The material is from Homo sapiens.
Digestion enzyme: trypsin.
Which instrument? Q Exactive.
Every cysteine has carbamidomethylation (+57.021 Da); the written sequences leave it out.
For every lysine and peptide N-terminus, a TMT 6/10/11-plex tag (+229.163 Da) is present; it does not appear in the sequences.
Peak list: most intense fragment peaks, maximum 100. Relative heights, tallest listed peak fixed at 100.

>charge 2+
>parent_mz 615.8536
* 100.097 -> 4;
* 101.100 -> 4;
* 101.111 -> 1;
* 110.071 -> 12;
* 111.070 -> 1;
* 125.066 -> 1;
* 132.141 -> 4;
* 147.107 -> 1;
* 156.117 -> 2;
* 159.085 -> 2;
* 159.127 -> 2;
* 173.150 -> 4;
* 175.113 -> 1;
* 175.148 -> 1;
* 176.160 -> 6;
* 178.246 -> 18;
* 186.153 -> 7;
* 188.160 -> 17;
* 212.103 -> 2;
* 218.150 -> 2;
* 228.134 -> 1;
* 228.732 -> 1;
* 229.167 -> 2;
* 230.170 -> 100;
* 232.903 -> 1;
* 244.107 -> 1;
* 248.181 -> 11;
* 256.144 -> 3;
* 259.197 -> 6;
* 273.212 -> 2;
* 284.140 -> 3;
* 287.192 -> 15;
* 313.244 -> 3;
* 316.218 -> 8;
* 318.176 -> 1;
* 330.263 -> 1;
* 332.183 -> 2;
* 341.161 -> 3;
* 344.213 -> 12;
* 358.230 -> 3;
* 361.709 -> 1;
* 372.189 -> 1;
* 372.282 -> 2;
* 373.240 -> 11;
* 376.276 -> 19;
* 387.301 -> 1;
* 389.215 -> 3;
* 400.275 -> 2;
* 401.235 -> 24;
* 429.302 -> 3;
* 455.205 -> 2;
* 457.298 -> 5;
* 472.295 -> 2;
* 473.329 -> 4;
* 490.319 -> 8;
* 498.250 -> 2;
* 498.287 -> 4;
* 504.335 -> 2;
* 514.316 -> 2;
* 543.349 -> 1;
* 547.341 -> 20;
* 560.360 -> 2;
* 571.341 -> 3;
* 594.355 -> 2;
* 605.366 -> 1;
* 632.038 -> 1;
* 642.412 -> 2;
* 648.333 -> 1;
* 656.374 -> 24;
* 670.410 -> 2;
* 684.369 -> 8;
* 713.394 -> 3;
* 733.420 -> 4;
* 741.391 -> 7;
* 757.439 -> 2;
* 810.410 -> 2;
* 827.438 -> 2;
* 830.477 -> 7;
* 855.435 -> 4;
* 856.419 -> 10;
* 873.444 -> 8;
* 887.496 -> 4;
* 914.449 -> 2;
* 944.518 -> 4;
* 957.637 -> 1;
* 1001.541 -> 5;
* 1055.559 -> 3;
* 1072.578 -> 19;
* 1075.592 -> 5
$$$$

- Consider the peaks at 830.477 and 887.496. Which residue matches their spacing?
  Delta = 57.019; match: glycine (G) (residue mass 57.021).

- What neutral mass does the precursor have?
  1229.693 Da = 2 × (m/z − 1.00728).

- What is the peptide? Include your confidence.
  GGGPWGNK
Confidence: confident, 99%

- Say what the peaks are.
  {"internal-GGP": 212.103, "cleaved tag": 230.170, "a(1)": 259.197, "b(1)": 287.192, "a(2)": 316.218, "internal-GPW": 341.161, "b(2)": 344.213, "a(3)": 373.240, "y(1)": 376.276, "b(3)": 401.235, "internal-PWGN": 455.205, "y(2)": 490.319, "b(4)": 498.287, "y(3)": 547.341, "a(5)": 656.374, "b(5)": 684.369, "a(6)": 713.394, "y(4)": 733.420, "b(6)": 741.391, "a(7)": 827.438, "y(5)": 830.477, "b(7)": 855.435, "y(6)": 887.496, "y(7)": 944.518}

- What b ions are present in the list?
  b1, b2, b3, b4, b5, b6 and b7.